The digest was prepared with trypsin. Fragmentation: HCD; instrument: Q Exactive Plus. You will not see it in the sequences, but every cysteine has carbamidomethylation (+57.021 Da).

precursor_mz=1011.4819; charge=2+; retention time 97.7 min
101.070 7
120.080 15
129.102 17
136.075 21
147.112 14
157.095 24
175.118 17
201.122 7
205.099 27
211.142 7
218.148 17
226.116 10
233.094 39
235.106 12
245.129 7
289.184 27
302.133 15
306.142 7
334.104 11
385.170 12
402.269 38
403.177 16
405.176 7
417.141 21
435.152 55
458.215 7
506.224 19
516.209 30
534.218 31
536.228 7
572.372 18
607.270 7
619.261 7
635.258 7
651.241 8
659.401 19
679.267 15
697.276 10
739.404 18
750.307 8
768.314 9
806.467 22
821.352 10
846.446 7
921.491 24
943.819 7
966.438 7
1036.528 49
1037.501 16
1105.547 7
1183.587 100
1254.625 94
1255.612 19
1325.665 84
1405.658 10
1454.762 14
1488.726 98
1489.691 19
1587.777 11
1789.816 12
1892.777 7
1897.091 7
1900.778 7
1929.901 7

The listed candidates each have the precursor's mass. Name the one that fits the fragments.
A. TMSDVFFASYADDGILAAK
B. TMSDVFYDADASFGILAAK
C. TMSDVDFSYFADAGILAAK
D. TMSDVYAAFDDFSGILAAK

Final answer: D, TMSDVYAAFDDFSGILAAK. Number of matched b and y ions: 11 for A, 11 for B, 10 for C and 19 for D.

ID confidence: 0.99
Identified fragments: 120.080 (imm(F)), 129.102 (y(1)-H2O), 136.075 (imm(Y)), 147.112 (y(1)), 201.122 (y(2)-NH3), 205.099 (a(2)), 218.148 (y(2)), 233.094 (b(2)), 235.106 (internal YA), 289.184 (y(3)), 302.133 (internal SDV), 306.142 (internal YAA), 334.104 (internal MSD), 402.269 (y(4)), 405.176 (internal AAFD), 417.141 (b(4)-H2O), 435.152 (b(4)), 506.224 (a(5)), 516.209 (b(5)-H2O), 534.218 (b(5)), 572.372 (y(6)), 659.401 (y(7)), 679.267 (b(6)-H2O), 697.276 (b(6)), 750.307 (b(7)-H2O), 768.314 (b(7)), 806.467 (y(8)), 821.352 (b(8)-H2O), 921.491 (y(9)), 1036.528 (y(10)), 1183.587 (y(11)), 1254.625 (y(12)), 1325.665 (y(13)), 1488.726 (y(14)), 1587.777 (y(15))